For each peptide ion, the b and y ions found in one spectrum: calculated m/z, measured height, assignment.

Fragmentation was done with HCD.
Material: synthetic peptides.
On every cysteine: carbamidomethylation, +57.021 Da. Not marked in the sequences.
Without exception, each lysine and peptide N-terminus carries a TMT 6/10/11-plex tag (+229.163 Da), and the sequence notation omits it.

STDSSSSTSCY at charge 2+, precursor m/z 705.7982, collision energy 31
182.081 (219) = y1; 342.112 (796) = y2; 429.144 (140) = y3; 533.277 (546) = b3; 620.309 (250) = b4; 707.341 (640) = b5; 794.373 (749) = b6; 881.405 (999) = b7;
982.453 (609) = b8; 1069.485 (921) = b9

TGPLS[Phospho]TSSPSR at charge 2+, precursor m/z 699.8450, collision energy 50
175.119 (999) = y1; 262.151 (70) = y2; 331.218 (480) = b1; 359.204 (330) = y3; 388.239 (799) = b2; 446.236 (130) = y4; 485.292 (50) = b3; 533.268 (120) = y5;
598.376 (140) = b4; 634.315 (80) = y6; 953.454 (30) = b7

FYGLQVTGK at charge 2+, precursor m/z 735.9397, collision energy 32
376.276 (240) = y1; 377.239 (979) = b1; 433.297 (559) = y2; 534.345 (999) = y3; 540.302 (559) = b2; 597.323 (490) = b3; 633.413 (609) = y4; 710.407 (589) = b4;
761.472 (549) = y5; 838.466 (809) = b5; 874.556 (190) = y6; 931.577 (689) = y7; 937.534 (519) = b6; 1038.582 (280) = b7; 1094.641 (839) = y8